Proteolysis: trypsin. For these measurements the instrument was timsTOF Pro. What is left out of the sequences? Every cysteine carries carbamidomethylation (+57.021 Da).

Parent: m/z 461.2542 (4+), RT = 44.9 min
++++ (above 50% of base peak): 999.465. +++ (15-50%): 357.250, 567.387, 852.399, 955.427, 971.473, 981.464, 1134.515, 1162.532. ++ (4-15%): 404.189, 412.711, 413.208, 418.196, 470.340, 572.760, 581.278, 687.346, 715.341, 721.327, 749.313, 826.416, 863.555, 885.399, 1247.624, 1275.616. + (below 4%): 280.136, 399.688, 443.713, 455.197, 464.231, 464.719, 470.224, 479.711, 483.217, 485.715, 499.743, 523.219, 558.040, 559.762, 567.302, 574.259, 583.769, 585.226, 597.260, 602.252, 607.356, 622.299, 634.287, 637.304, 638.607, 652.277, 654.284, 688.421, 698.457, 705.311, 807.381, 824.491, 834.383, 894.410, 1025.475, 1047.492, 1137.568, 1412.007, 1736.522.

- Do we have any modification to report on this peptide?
  Nope.

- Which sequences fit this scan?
  HLDDRNTFYLPIPLK
Posterior probability: 99%

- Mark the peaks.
  357.25 is y_3 | 470.34 is y_4 | 567.39 is y_5 | 637.30 is b_5 | 852.40 is b_7 | 999.47 is b_8 | 1162.53 is b_9 | 1275.62 is b_10 | 834.38 is b_7-H2O | 981.46 is b_8-H2O | 572.76 is b_9-H2O^2 | 971.47 is a_8 | 1247.62 is a_10

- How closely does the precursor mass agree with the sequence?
  Calc. m/z 461.2532, error +2.2 ppm.

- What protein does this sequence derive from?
  TonB-dependent receptor (BKM63_07250, A0A1J7BVF0), residues 327 to 341 (other genes whose proteins hold it: 1).

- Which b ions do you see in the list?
  b5, b7, b8, b9 and b10.